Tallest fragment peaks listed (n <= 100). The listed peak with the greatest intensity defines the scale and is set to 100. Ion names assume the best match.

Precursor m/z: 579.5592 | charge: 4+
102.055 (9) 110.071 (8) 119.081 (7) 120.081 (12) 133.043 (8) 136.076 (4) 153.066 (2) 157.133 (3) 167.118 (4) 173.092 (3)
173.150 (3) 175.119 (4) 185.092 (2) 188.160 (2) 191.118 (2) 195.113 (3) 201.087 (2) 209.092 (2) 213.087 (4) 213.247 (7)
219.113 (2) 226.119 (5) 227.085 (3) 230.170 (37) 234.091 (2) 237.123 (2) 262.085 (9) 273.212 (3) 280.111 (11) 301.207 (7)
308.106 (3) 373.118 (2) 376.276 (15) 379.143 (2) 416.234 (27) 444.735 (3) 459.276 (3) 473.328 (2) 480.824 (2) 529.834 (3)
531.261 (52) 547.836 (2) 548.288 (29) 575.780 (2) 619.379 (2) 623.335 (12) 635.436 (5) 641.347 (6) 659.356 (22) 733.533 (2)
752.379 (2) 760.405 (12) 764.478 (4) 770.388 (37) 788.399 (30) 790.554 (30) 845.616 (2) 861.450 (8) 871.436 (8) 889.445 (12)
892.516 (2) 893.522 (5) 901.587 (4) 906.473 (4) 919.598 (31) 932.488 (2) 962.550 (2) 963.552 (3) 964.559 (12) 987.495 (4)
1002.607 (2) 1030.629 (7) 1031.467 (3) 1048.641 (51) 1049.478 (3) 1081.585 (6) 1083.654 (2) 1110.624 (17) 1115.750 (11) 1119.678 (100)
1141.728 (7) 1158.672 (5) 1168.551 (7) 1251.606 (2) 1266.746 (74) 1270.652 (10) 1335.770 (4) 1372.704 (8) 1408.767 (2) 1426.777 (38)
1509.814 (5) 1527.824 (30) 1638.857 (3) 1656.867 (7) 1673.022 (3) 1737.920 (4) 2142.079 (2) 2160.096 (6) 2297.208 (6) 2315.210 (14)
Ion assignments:
102.055	Imm-E
120.081	Imm-F
133.043	Imm-C(cam)
173.092	int AE-CO
191.118	int FA-CO
201.087	int AE
219.113	int FA
230.170	intact tag
234.091	int TC[+57.0215]-CO
262.085	int TC[+57.0215]
280.111	int C[+57.0215]F-CO
308.106	int C[+57.0215]F
376.276	y1
379.143	int C[+57.0215]FA
641.347	b4-H2O
659.356	b4
733.533	y2
760.405	a5
770.388	b5-H2O
788.399	b5
790.554	y3
861.450	a6
871.436	b6-H2O
889.445	b6
901.587	y4-H2O
919.598	y4
1030.629	y5-H2O
1031.467	b7-H2O
1048.641	y5
1049.478	b7
1119.678	y6
1266.746	y7
1408.767	y8-H2O
1426.777	y8
1509.814	y9-H2O
1527.824	y9
1638.857	y10-H2O
1656.867	y10
2315.210	p
Candidate: ADDK[+229.1629]ETC[+57.0215]FAEEGK[+229.1629]K[+229.1629] (confident, 99%)
Mods: a TMT 6/10/11-plex tag on K4, carbamidomethylation on C7, a TMT 6/10/11-plex tag on K13 and a TMT 6/10/11-plex tag on K14; Error: -0.3 ppm; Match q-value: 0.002; Organism: Homo sapiens; Neutral mass: 2314.208 Da

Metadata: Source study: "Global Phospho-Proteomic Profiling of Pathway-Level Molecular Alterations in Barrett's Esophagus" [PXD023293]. Organism: Homo sapiens. Sample conditions: material: esophageal biopsy; multiplexed: Barrett's esophagus, paired adjacent normal and non-Barrett's control biopsies. Proteins were digested with trypsin. Mass spectrometer: Q Exactive HF-X. Processing: isotope clusters collapsed and converted to charge 1; other peaks left as measured.